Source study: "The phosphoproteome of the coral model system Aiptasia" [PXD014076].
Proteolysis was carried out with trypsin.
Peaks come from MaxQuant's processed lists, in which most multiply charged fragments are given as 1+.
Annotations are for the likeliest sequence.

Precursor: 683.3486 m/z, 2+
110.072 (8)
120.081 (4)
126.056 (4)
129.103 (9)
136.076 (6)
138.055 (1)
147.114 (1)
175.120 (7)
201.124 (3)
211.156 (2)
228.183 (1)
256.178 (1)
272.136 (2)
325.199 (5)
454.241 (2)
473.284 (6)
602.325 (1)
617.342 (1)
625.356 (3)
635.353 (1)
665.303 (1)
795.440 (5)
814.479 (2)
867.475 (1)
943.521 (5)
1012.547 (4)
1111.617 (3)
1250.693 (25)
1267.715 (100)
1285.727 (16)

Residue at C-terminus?
R, that is, arginine.

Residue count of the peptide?
11 amino acid residues.

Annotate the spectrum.
y1 at 175.120, y4 at 473.284, y5 at 602.325, y7 at 814.479, y8 at 943.521, b2 at 256.178, b5 at 665.303, y2-NH3 at 272.136, y9-H3PO4 at 1012.547, y10-H3PO4 at 1111.617, b3-H3PO4 at 325.199, b4-H3PO4 at 454.241, b7-H3PO4 at 795.440, a2 at 228.183

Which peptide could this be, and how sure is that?
RVS(+79.97)EIVEAINR
Certainty: 99%

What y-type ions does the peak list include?
y1, y4, y5, y7 and y8.